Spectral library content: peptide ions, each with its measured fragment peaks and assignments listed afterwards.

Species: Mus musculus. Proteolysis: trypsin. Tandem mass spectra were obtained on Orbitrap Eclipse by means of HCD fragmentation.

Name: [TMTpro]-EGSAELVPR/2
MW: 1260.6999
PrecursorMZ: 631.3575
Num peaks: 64
110.071 21
112.087 31 imm(R-NH3)
115.087 21
122.395 19
122.953 20
140.082 42
158.092 35 y(1)-NH3
175.119 124 y(1)
181.546 32
201.087 19
212.139 28
230.150 25
230.170 100
233.180 36
255.145 288 y(2)-NH3
272.172 364 y(2)
290.081 25
305.215 49 whole tag
345.140 24 GSAE internal
354.213 27 y(3)-NH3
371.240 64 y(3)
389.698 36
406.262 38 a(1)
418.128 41
419.131 85
434.257 130 b(1)
451.320 40
458.224 28
484.324 361 y(4)
491.278 25 b(2)
557.293 21
578.310 63 b(3)
613.365 28 y(5)
621.352 22 a(4)
622.351 49 precursor-H2O 2+
649.347 113 b(4)
684.403 37 y(6)
750.394 50 a(5)
771.435 27 y(7)
778.389 565 b(5)
828.456 391 y(8)
830.405 29
833.415 24
835.423 25
863.478 46 a(6)
891.473 403 b(6)
957.498 55
962.546 29 a(7)
990.540 202 b(7)
1014.520 29
1029.533 47
1032.542 142
1083.545 103
1086.557 61
1087.557 66
1089.563 127
1100.568 568
1101.567 975
1104.578 672
1106.586 999
1129.563 59
1131.570 49
1132.574 55
1134.579 58
How sure: 0.99

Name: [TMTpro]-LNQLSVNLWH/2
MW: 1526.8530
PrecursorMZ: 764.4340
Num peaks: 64
110.071 385 imm(H)
120.081 57
136.076 36
156.077 999 y(1)
159.092 339 imm(W)
170.060 33
181.544 93
187.108 41 SV internal
200.139 55 NL-CO internal
214.119 43 VN internal
228.134 47 NL internal
230.170 133
233.180 46
266.675 29
275.188 56
301.151 62 SVN internal
305.215 157 whole tag
324.146 127 y(2)-H2O
325.130 225
330.704 112
342.156 341 y(2)
364.735 35
376.251 45
387.246 66
388.288 51
390.304 66 a(1)
404.730 47
413.243 68
414.235 31 LSVN internal
418.298 240 b(1)
421.757 231
422.249 39
430.762 122
451.320 185
455.240 42 y(3)
465.246 72
471.291 66
508.342 31
532.342 188 b(2)
538.352 180
546.357 33
549.369 38
569.283 49 y(4)
593.860 89
632.406 57 a(3)
651.436 35
660.400 518 b(3)
745.489 67 a(4)
755.921 30 precursor-NH3 2+
773.484 343 b(4)
832.521 35 a(5)
842.505 250 b(5)-H2O
860.515 328 b(5)
931.588 39 a(6)
941.574 132 b(6)-H2O
959.584 156 b(6)
1028.604 36
1045.632 67 a(7)
1056.601 43 b(7)-NH3
1073.626 590 b(7)
1074.615 29
1142.720 38
1158.715 51 a(8)
1186.709 276 b(8)
How sure: 0.99

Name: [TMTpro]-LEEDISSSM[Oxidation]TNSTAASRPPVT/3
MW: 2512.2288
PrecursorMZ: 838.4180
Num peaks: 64
153.066 29
169.133 34 PV-CO internal
171.076 27
197.128 48 PV internal
202.082 31 NS internal
216.098 26 TN internal
226.082 33
227.114 32
230.170 27
231.080 32 M[Oxidation]T-H2O internal
235.075 51 SM[Oxidation] internal
244.093 26
245.077 25 ED internal
249.090 35 M[Oxidation]T internal
285.120 24
294.181 53 PPV internal
305.215 38 whole tag
315.178 41 ASR internal
316.187 66 y(3)
318.112 34
386.215 43 AASR internal
390.304 32 a(1)
396.209 45
413.239 455 y(4)
418.298 164 b(1)
452.751 63
487.262 80
496.267 95
547.341 155 b(2)
569.341 115 y(5)
574.294 54
656.372 205 y(6)
676.384 125 b(3)
688.337 24
727.409 303 y(7)
773.400 30 b(4)-H2O
780.436 27 y(8)-H2O
790.407 36
791.410 999 b(4)
798.446 325 y(8)
876.499 48 a(5)
899.494 242 y(9)
904.494 373 b(5)
950.505 64
963.530 26 a(6)
968.515 27 y(10)-H2O
973.515 85 b(6)-H2O
986.525 238 y(10)
991.525 234 b(6)
1019.005 41
1042.535 28
1050.562 24 a(7)
1060.547 105 b(7)-H2O
1078.557 105 b(7)
1082.558 28 y(11)-H2O
1083.545 52 y(11)-NH3
1100.567 156 y(11)
1129.568 33
1147.578 100 b(8)-H2O
1165.589 74 b(8)
1183.605 27 y(12)-H2O
1184.592 45 y(12)-NH3
1201.614 124 y(12)
1266.637 25
How sure: 0.99

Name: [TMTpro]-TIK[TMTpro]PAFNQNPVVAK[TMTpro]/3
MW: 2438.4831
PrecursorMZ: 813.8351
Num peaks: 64
169.133 121 PV-CO internal
174.160 51
181.546 159
197.128 135 PV internal
230.170 286
232.177 74
233.180 129
243.109 59 NQ internal
294.144 47
296.197 52 PVV internal
305.214 284 whole tag
311.171 69 NPV internal
388.287 195
406.261 210 b(1)
449.271 83
451.319 629 y(1)
462.330 61
476.327 331 b(3) 2+
519.346 187 b(2)
521.355 57
522.356 894 y(2)
546.375 103
560.372 199 b(5) 2+
619.909 124
620.419 56
621.424 718 y(3)
633.906 232 b(6) 2+
672.309 61 PAFNQN internal
676.930 73
690.927 399 b(7) 2+
699.441 156
720.492 137 y(4)
740.959 229
754.458 63
754.957 316 b(8) 2+
789.468 87
790.510 91
791.511 109
795.525 52
796.530 92
797.980 157
803.465 145 b(9)-NH3 2+
808.160 143 precursor-NH3 3+
811.478 103
811.978 999 b(9) 2+
816.542 57
817.545 941 y(5)
860.505 116 b(10) 2+
896.042 74
901.525 105 b(11)-NH3 2+
910.039 186 b(11) 2+
923.654 66 a(3)
931.588 178 y(6)
951.646 373 b(3)
1059.645 50 y(7)
1119.734 70 b(5)
1134.174 47
1139.677 72
1380.846 70 b(7)
1462.813 66
1465.819 58
1467.828 89
1488.846 118 y(11)
1622.946 87 b(9)
How sure: 0.99

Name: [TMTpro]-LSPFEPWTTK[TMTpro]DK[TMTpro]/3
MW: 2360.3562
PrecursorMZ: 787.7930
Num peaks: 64
110.071 110
120.081 108 imm(F)
159.092 268 imm(W)
175.119 131
181.547 196
217.133 93 PF-CO internal
230.170 506
232.177 133
233.180 246
245.128 100 PF internal
256.144 67
305.214 557 whole tag
323.225 182
374.171 140 PFE internal
376.251 218
388.288 154
390.303 363 a(1)
418.298 999 b(1)
451.320 760 y(1)
461.203 89 SPFE internal
477.336 99 a(2)
487.320 129 b(2)-H2O
489.335 297
497.333 71
505.330 909 b(2)
505.627 66
550.352 86 y(4) 2+
565.863 72
566.347 244 y(2)
600.876 137 y(5) 2+
602.419 280
623.376 119
721.456 129 a(4)
742.441 592 y(7) 2+
749.451 302 b(4)
769.433 308
813.425 100
850.498 189 a(5)
878.493 846 b(5)
900.457 170
929.023 271 y(10) 2+
956.028 126 b(11) 2+
972.538 149 y(11) 2+
973.483 545
998.647 137 y(3)
1013.539 102
1033.562 134 PWTTK[TMTpro]D internal
1086.567 86
1099.694 158 y(4)
1100.614 267
1128.567 125
1129.569 136
1161.621 73 b(7)
1199.607 106
1200.742 178 y(5)
1322.737 139
1323.739 218
1327.749 112
1328.755 179
1386.819 88 y(6)
1417.767 83
1419.779 107
1483.874 338 y(7)
1696.900 82
How sure: 0.99

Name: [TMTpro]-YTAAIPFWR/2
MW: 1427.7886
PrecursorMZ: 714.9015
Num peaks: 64
110.071 145
120.080 265 imm(F)
136.075 199 imm(Y)
159.091 170 imm(W)
175.118 403 y(1)
181.543 244
181.550 88
217.133 106
230.170 231
232.176 51
233.180 79
245.128 94
248.193 49
305.214 224 whole tag
323.224 95
327.144 84
329.054 56
344.171 202 y(2)-NH3
361.198 80 y(2)
373.254 54
404.281 71
418.297 113
425.111 50
431.206 83 PFW internal
440.282 126 a(1)
451.319 293
467.275 48
468.277 181 b(1)
491.239 58 y(3)-NH3
545.286 54
564.402 96
569.324 88 b(2)
588.291 397 y(4)-NH3
597.832 79
605.318 358 y(4)
633.367 49
640.361 160 b(3)
647.366 92
652.362 60
683.404 88 a(4)
695.716 62
701.373 56 y(5)-NH3
711.398 570 b(4)
718.402 55 y(5)
771.470 77
789.437 77 y(6)
796.487 53 a(5)
799.432 103
824.482 422 b(5)
860.475 127 y(7)
961.522 291 y(8)
1124.584 79
1181.600 55
1197.628 51
1199.627 136
1250.634 68
1254.650 64
1256.651 84
1267.657 666
1268.657 948
1271.667 708
1273.675 999
1299.664 49
1300.664 61
How sure: 0.99